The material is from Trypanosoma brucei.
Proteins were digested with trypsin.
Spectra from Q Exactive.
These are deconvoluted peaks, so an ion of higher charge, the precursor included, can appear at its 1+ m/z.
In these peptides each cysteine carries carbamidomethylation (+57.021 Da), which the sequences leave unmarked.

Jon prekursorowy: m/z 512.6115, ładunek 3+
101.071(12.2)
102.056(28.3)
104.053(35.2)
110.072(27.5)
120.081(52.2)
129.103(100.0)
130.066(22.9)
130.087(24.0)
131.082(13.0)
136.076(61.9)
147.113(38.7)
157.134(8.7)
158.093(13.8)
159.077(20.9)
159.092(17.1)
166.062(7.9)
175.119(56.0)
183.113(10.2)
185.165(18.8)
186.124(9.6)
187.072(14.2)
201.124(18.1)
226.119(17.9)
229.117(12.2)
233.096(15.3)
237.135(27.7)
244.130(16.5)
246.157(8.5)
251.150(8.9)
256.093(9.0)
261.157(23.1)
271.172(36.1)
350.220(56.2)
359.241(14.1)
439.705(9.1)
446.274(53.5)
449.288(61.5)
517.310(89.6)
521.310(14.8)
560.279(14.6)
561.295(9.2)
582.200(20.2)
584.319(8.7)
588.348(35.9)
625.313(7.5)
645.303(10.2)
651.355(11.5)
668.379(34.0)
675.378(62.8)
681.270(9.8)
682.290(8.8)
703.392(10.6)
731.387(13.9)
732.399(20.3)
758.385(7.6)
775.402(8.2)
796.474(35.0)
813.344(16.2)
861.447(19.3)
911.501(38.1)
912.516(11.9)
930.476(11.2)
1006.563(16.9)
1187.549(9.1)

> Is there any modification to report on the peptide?
No, none.

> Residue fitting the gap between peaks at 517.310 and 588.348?
The gap equals 71.038 and corresponds to alanine (A), which has a residue mass of 71.037.

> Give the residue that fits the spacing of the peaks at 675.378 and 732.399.
Observed 57.021, residue mass 57.021, matched to glycine (G).

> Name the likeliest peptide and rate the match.
VHIVPEGESAASALR
Probability: 0.99
Next best: none

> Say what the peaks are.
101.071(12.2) n/a
102.056(28.3) E immonium
104.053(35.2) n/a
110.072(27.5) H immonium
120.081(52.2) n/a
129.103(100.0) n/a
130.066(22.9) n/a
130.087(24.0) n/a
131.082(13.0) n/a
136.076(61.9) n/a
147.113(38.7) n/a
157.134(8.7) n/a
158.093(13.8) y1-NH3
159.077(20.9) n/a
159.092(17.1) n/a
166.062(7.9) n/a
175.119(56.0) y1
183.113(10.2) n/a
185.165(18.8) n/a
186.124(9.6) n/a
187.072(14.2) n/a
201.124(18.1) n/a
226.119(17.9) n/a
229.117(12.2) n/a
233.096(15.3) n/a
237.135(27.7) b2
244.130(16.5) n/a
246.157(8.5) n/a
251.150(8.9) n/a
256.093(9.0) n/a
261.157(23.1) n/a
271.172(36.1) n/a
350.220(56.2) b3
359.241(14.1) y3
439.705(9.1) n/a
446.274(53.5) y4
449.288(61.5) b4
517.310(89.6) y5
521.310(14.8) n/a
560.279(14.6) n/a
561.295(9.2) n/a
582.200(20.2) n/a
584.319(8.7) n/a
588.348(35.9) y6
625.313(7.5) n/a
645.303(10.2) n/a
651.355(11.5) n/a
668.379(34.0) n/a
675.378(62.8) b6
681.270(9.8) n/a
682.290(8.8) n/a
703.392(10.6) n/a
731.387(13.9) n/a
732.399(20.3) b7
758.385(7.6) n/a
775.402(8.2) n/a
796.474(35.0) n/a
813.344(16.2) n/a
861.447(19.3) b8
911.501(38.1) n/a
912.516(11.9) n/a
930.476(11.2) b9-H2O
1006.563(16.9) n/a
1187.549(9.1) n/a

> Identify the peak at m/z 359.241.
The ion y3 gives the peak at m/z 359.241; it corresponds to the last 3 residues (ALR), charge 1+.

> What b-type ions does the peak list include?
b2, b3, b4, b6, b7 and b8.

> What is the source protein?
Abnormal spindle-like microcephaly-associated protein ASH domain-containing protein (Tb06.3D8.330, Q583U1), residues 171 to 185.

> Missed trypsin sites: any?
It has none.